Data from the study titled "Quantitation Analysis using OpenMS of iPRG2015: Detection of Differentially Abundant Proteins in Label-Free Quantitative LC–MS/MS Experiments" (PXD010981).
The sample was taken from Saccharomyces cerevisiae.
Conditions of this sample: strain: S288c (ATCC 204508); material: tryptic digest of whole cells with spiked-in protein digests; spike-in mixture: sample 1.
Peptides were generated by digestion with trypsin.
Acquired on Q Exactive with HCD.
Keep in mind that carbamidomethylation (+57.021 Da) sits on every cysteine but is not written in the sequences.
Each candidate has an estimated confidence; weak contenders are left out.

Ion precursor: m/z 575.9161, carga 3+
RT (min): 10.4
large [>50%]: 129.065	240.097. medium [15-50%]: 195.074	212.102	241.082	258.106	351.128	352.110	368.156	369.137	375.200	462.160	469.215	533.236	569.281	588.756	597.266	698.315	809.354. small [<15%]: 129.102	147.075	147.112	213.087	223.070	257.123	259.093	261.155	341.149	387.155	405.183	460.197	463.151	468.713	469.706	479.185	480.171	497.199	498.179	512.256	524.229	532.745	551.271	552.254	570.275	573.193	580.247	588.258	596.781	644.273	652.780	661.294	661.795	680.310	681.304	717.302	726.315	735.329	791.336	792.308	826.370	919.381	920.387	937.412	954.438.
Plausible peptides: {"EQEEQQQQEGHNNK": "99%"}
Mods: none | Calculated monoisotopic mass: 1724.7350 Da | Precursor mass error: -4.9 ppm | Protein match: RNA polymerase II degradation factor 1 (DEF1, P35732) | Location: 201-214 | Taxon: Saccharomyces cerevisiae | Order taken from the database: E1-Q2, E4-Q6
Fragment ions:
- 129.102: y(1)-H2O
- 147.112: y(1)
- 240.097: b(2)-H2O
- 241.082: b(2)-NH3
- 257.123: internal QQ
- 258.106: b(2)
- 259.093: internal EE
- 261.155: y(2)
- 341.149: y(6)-NH3²⁺
- 369.137: b(3)-H2O
- 375.200: y(3)
- 387.155: b(3)
- 405.183: y(7)-NH3²⁺
- 468.713: y(8)-H2O²⁺
- 469.215: y(8)-NH3²⁺
- 498.179: b(4)-H2O
- 512.256: y(4)
- 532.745: y(9)-H2O²⁺
- 533.236: y(9)-NH3²⁺
- 552.254: y(5)-NH3
- 569.281: y(5)
- 596.781: y(10)-H2O²⁺
- 597.266: y(10)-NH3²⁺
- 661.294: y(11)-H2O²⁺
- 661.795: y(11)-NH3²⁺
- 680.310: y(6)-H2O
- 681.304: y(6)-NH3
- 698.315: y(6)
- 726.315: y(12)-NH3²⁺
- 809.354: y(7)-NH3
- 826.370: y(7)
- 937.412: y(8)-NH3
- 954.438: y(8)